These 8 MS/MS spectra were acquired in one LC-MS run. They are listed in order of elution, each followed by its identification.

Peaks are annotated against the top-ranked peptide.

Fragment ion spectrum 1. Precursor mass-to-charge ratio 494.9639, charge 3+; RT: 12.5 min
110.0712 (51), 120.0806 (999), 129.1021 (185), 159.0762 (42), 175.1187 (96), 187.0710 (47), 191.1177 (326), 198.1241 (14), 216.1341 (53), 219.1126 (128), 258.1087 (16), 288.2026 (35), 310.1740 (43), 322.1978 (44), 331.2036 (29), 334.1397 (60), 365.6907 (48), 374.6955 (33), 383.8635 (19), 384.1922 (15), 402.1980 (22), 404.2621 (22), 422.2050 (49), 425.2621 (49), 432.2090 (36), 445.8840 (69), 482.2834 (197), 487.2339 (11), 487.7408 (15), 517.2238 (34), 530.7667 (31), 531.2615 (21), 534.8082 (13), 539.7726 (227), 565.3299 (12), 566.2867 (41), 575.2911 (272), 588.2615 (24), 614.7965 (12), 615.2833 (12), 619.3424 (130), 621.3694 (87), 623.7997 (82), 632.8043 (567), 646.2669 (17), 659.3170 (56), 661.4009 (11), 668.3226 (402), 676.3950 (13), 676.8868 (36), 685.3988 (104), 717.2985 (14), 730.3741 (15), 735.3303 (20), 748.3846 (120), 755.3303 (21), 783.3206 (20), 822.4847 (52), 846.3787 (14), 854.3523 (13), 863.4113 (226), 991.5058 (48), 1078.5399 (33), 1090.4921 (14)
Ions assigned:
175.1187 → y1 +R
404.2621 → y3 +TK
661.4009 → y5 +EK
331.2036 → y5^2
621.3694 → y10^2
685.3988 → y11^2 +Q
822.4847 → b7
322.1978 → y5-H2O^2
676.3950 → y11-H2O^2
676.8868 → y11-NH3^2
Leading candidate: IQLRVPDEKTKR
ID confidence: probable
Molecular formula: C64H115N21O19 | Bonds covered: 5 of 11 | Observed mass: 1481.870 Da

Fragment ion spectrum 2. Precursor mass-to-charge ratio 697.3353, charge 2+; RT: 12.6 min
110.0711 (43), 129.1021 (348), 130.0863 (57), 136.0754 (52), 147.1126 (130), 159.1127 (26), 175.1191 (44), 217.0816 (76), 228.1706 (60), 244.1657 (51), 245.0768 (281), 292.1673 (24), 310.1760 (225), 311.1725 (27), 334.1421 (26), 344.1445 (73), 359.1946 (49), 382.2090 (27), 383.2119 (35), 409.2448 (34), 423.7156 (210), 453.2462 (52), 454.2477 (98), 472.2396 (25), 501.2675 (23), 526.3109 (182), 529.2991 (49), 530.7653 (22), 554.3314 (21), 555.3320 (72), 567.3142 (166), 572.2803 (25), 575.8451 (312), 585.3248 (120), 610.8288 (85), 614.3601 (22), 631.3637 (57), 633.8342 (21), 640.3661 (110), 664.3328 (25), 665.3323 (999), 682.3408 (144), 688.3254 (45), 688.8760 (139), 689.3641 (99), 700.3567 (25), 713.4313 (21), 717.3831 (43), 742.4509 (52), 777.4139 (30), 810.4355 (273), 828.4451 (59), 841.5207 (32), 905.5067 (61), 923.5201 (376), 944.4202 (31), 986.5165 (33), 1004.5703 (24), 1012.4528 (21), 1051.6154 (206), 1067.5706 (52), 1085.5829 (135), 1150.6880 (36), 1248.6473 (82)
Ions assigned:
175.1191 → y1 +R
717.3831 → y6
359.1946 → y6^2
423.7156 → y7^2 +E
530.7653 → y9^2 +VD
334.1421 → b3 +SVM[Oxidation]
700.3567 → y6-NH3
944.4202 → y8-NH3
159.1127 → a2
665.3323 → precursor-CH4SO^2
688.3254 → precursor-H2O^2
Leading candidate: SVM[Oxidation]VDEGPTMRR
ID confidence: probable
Molecular formula: C55H96N18O20S2 | Bonds covered: 4 of 11 | Observed mass: 1392.656 Da

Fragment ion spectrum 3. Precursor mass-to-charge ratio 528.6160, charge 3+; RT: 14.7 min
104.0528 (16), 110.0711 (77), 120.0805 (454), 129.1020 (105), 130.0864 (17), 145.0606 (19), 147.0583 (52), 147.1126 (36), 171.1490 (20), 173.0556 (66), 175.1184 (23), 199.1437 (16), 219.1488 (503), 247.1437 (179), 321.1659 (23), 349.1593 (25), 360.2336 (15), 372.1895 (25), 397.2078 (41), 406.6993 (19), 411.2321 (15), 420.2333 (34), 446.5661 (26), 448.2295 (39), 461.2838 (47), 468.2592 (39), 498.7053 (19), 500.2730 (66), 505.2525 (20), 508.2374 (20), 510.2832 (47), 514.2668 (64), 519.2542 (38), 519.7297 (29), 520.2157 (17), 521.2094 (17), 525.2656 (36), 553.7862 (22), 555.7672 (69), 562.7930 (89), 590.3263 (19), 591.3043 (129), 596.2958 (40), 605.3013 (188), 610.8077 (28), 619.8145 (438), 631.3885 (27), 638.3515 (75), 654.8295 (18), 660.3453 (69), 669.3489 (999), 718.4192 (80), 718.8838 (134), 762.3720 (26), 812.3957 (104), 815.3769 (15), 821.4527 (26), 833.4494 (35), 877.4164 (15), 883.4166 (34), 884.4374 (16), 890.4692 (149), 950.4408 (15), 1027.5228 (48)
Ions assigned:
147.1126 → y1 +K
360.2336 → y3 +GR
461.2838 → y4 +T
631.3885 → y6 +GL
718.4192 → y7 +S
833.4494 → y8 +D
890.4692 → y9 +G
1027.5228 → y10 +H
514.2668 → y10^2
562.7930 → y11^2 +P
591.3043 → y12^2 +G
619.8145 → y13^2 +G
669.3489 → y14^2 +V
446.5661 → y14^3
718.8838 → y15^2 +V
247.1437 → b2 +FV
129.1020 → y1-H2O
130.0864 → y1-NH3
553.7862 → y11-H2O^2
610.8077 → y13-H2O^2
660.3453 → y14-H2O^2
219.1488 → a2
145.0606 → internal-SG
171.1490 → internal-VV-CO
173.0556 → internal-GD
199.1437 → internal-VV
349.1593 → internal-GGPH
110.0711 → imm(H)
120.0805 → imm(F)
Leading candidate: FVVGGPHGDSGLTGRK
ID confidence: secure
Molecular formula: C69H110N22O21 | Bonds covered: 13 of 15 | Observed mass: 1582.826 Da

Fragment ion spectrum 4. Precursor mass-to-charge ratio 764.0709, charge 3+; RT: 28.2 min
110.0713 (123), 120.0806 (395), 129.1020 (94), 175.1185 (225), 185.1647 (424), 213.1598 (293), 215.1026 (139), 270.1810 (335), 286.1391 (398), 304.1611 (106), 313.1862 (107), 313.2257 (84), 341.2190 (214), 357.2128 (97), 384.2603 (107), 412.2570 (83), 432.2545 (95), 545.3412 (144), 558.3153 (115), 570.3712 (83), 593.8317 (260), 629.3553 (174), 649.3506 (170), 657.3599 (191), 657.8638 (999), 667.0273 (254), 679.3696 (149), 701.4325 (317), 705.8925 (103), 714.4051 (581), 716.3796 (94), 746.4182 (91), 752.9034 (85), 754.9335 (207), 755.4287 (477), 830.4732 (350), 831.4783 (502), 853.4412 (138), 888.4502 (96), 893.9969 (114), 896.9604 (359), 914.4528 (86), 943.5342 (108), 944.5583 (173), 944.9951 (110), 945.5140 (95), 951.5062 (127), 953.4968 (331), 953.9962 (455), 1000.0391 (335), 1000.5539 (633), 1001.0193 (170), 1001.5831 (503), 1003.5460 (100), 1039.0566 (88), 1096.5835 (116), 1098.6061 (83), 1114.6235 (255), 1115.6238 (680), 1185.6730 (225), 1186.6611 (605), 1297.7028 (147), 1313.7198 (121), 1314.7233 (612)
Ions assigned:
175.1185 → y1 +R
679.3696 → y13^2
752.9034 → y14^2 +F
853.4412 → y16^2 +NS
896.9604 → y17^2 +S
953.4968 → y18^2 +L
215.1026 → b2 +VD
286.1391 → b3 +A
888.4502 → y17-NH3^2
110.0713 → imm(H)
120.0806 → imm(F)
953.9962 → y18^2 13C
Leading candidate: VDAVLSNSFGFGGHNSSVIVKR
ID confidence: probable
Molecular formula: C101H160N30O31 | Bonds covered: 8 of 21 | Observed mass: 2289.191 Da
Probably co-isolated: VLGAANGIEGVLKER/2 at m/z 763.44, with b2 213.1598, b3 270.1810, y2 304.1611, b4 341.2190, b5 412.2570, y3 432.2545, y4 545.3412, y6 701.4325, y7 830.4732, y10 1114.6235, y13 1313.7198

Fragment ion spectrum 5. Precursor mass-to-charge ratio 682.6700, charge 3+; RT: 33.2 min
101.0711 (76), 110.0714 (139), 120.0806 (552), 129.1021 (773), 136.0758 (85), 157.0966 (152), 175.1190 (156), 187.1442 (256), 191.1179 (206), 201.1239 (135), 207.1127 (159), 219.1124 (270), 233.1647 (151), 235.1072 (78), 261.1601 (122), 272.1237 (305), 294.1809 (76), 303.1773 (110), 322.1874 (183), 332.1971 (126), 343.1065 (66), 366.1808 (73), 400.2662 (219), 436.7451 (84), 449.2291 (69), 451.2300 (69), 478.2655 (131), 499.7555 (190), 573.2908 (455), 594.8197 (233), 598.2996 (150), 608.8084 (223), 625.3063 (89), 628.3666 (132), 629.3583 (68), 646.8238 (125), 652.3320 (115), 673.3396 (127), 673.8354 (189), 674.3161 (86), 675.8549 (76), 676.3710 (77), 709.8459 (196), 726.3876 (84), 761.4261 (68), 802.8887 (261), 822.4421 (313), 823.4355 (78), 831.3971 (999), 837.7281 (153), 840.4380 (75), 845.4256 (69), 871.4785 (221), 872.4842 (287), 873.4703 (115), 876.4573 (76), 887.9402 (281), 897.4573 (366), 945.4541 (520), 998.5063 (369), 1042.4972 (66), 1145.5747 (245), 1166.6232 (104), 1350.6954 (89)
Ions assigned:
175.1190 → y1 +R
303.1773 → y2 +Q
594.8197 → y10^2
652.3320 → y11^2 +D
709.8459 → y12^2 +D
802.8887 → y13^2 +W
831.3971 → y14^2 +G
887.9402 → y15^2 +L
945.4541 → y16^2 +D
157.0966 → b2 +GV
272.1237 → b3 +D
129.1021 → a2
101.0711 → imm(Q)
Leading candidate: GVDLGWDDSRGLETLEQR
ID confidence: secure
Molecular formula: C86H136N26O32 | Bonds covered: 9 of 17 | Observed mass: 2044.988 Da

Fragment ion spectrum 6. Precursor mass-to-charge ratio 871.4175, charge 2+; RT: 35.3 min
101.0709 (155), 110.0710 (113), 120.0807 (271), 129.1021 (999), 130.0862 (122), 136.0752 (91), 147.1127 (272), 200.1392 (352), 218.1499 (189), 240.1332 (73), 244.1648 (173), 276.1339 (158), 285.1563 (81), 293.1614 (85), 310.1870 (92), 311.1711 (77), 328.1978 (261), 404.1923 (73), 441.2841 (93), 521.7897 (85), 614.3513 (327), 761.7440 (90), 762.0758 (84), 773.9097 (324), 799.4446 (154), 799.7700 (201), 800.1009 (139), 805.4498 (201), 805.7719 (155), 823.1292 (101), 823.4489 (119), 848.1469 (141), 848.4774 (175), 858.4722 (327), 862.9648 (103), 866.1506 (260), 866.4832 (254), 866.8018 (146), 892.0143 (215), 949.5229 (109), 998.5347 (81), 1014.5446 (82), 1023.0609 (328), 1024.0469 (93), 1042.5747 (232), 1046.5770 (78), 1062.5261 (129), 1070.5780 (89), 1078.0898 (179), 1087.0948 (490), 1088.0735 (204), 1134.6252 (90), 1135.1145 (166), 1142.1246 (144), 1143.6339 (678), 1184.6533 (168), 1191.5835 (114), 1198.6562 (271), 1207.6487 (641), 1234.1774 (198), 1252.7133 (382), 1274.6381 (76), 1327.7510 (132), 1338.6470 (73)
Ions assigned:
147.1127 → y1 +K
614.3513 → y5
858.4722 → y7 +PF
1062.5261 → y9 +GM[Oxidation]
1338.6470 → y11 +FE
276.1339 → b3 +AGF
404.1923 → b4 +Q
129.1021 → y1-H2O
130.0862 → y1-NH3
998.5347 → y9-CH4SO
1274.6381 → y11-CH4SO
101.0709 → a2
120.0807 → imm(F)
Leading candidate: AGFQFEGM[Oxidation]PFPEQLK
ID confidence: secure
Molecular formula: C81H116N18O23S | Bonds covered: 6 of 14 | Observed mass: 1740.820 Da

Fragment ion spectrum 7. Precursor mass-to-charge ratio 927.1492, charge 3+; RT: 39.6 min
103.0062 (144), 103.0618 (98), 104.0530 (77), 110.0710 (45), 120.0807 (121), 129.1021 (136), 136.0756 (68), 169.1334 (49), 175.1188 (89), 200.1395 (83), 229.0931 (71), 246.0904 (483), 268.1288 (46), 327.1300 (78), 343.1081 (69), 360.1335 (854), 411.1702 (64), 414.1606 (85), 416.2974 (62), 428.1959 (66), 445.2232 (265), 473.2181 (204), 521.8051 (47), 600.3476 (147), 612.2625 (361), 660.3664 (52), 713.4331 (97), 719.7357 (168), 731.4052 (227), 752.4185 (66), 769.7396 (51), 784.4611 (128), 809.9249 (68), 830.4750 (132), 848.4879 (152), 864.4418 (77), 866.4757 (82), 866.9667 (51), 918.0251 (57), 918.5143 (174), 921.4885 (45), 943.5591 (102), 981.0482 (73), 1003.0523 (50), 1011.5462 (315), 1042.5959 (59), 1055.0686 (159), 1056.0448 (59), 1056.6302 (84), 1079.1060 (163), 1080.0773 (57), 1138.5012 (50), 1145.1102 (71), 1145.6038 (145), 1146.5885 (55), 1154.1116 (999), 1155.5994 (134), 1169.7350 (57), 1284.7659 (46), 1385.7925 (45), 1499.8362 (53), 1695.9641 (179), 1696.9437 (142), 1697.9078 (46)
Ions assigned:
416.2974 → y3 +RIK
660.3664 → y5 +ED
731.4052 → y6 +A
830.4750 → y7 +V
943.5591 → y8 +L
1056.6302 → y9 +L
1169.7350 → y10 +I
1284.7659 → y11 +D
1385.7925 → y12 +T
1499.8362 → y13 +N
1695.9641 → y15 +PV
848.4879 → y15^2
1011.5462 → y18^2 +PND
1055.0686 → y19^2 +S
1154.1116 → y21^2 +PT
246.0904 → b2 +MN
360.1335 → b3 +N
473.2181 → b4 +I
129.1021 → y1-H2O
200.1395 → y3-NH3^2
1145.1102 → y21-H2O^2
1145.6038 → y21-NH3^2
343.1081 → b3-NH3
445.2232 → a4
229.0931 → internal-NN
327.1300 → internal-PND
414.1606 → internal-SPND
612.2625 → internal-PTSPND
104.0530 → imm(M)
Leading candidate: MNNIPTSPNDPVNTDILLVAEDRIK
ID confidence: secure
Molecular formula: C119H199N33O41S | Bonds covered: 16 of 24 | Observed mass: 2778.426 Da

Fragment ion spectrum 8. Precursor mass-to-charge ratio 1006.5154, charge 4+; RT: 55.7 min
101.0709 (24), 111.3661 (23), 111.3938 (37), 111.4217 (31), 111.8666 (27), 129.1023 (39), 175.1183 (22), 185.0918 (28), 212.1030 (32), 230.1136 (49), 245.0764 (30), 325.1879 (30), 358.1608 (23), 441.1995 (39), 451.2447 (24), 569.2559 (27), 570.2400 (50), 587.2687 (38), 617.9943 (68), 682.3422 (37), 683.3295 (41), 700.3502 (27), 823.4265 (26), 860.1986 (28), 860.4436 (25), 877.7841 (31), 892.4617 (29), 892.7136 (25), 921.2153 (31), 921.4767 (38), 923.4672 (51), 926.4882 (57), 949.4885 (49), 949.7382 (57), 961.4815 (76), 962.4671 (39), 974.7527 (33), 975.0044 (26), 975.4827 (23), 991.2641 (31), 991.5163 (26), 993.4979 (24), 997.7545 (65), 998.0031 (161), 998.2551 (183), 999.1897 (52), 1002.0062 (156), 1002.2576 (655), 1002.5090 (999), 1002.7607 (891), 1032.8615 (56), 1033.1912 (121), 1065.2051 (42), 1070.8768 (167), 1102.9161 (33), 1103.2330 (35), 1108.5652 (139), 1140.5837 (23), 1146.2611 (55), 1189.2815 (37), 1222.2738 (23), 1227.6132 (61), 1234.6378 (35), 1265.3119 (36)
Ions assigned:
175.1183 → y1 +R
451.2447 → y7^2
926.4882 → y16^2
617.9943 → y16^3
1234.6378 → y22^2
823.4265 → y22^3
877.7841 → y23^3 +Y
923.4672 → y24^3 +H
961.4815 → y25^3 +N
999.1897 → y26^3 +I
1032.8615 → y27^3 +T
1070.8768 → y28^3 +N
1108.5652 → y29^3 +L
1146.2611 → y30^3 +L
1189.2815 → y31^3 +E
1227.6132 → y32^3 +D
1265.3119 → y33^3 +I
230.1136 → b2 +QT
587.2687 → b5 +IDE
700.3502 → b6 +L
975.0044 → y17-H2O^2
975.4827 → y17-NH3^2
1140.5837 → y20-H2O^2
212.1030 → b2-H2O
325.1879 → b3-H2O
441.1995 → b4-NH3
569.2559 → b5-H2O
570.2400 → b5-NH3
682.3422 → b6-H2O
683.3295 → b6-NH3
101.0709 → a1
1002.0062 → precursor-H2O^4
1002.2576 → precursor-NH3^4
245.0764 → internal-DE
358.1608 → internal-IDE
1002.5090 → precursor-NH3^4 13C
1002.7607 → precursor-NH3^4 13C2
1033.1912 → y27^3 13C
Leading candidate: QTIDELLNTINHYLGMSIDLGRAPTPEEIEEARQR
ID confidence: probable
Molecular formula: C172H280N50O59S | Bonds covered: 15 of 34 | Observed mass: 4022.032 Da

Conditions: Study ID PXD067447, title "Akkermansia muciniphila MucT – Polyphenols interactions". The sample was prepared from Akkermansia muciniphila ATCC BAA-835. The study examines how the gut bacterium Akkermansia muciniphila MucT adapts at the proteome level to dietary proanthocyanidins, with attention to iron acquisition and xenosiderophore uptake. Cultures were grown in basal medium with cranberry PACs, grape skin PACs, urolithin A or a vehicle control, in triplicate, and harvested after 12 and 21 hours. Cell pellets lysed by sonication in Tris buffer, proteins reduced, alkylated and trypsin digested; peptides analysed by nanoLC-MS/MS on an nLC1000 with an Orbitrap Exploris 480. Experimental condition: strain: MucT (ATCC BAA-835); material: cells; medium: basal medium; treatment: vehicle control; time: 21 h. Cleaved with trypsin. Instrument and fragmentation method: Orbitrap Exploris 480, HCD.